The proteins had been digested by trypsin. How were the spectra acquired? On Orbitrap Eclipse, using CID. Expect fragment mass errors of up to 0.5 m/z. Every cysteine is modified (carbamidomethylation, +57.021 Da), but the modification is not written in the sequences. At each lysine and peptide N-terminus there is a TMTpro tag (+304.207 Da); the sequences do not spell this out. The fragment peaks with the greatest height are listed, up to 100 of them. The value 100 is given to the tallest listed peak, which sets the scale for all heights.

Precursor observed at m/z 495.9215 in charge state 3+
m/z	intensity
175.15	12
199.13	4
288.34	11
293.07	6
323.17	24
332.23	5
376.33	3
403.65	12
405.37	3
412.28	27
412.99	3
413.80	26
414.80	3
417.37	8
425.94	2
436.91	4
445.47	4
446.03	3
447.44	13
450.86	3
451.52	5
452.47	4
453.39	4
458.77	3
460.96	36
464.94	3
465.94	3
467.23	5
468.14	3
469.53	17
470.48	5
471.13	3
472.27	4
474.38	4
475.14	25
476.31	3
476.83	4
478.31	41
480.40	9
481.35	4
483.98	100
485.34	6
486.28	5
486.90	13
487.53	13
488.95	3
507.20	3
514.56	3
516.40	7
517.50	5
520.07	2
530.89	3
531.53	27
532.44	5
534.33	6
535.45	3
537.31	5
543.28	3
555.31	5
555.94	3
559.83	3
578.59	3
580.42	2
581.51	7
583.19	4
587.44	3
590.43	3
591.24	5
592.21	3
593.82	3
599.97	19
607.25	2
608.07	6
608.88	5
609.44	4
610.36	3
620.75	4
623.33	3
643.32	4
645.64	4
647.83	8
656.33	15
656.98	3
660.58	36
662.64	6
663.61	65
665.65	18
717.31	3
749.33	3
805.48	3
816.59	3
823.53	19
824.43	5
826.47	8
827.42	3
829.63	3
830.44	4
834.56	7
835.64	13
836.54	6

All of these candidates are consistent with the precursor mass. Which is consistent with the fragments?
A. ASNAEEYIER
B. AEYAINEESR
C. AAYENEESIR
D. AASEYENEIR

D, i.e. AASEYENEIR.

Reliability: 0.99
Peak identities: 175.15 is y1, 288.34 is y2, 417.37 is y3, 531.53 is y4, 660.58 is y5, 823.53 is y6, 412.28 is y6(2+), 376.33 is b1, 447.44 is b2, 663.61 is b4, 826.47 is b5, 413.80 is b5(2+), 478.31 is b6(2+), 599.97 is b8(2+), 656.33 is b9(2+), 469.53 is b6-18(2+), 532.44 is y4+i, 824.43 is y6+i, 827.42 is b5+i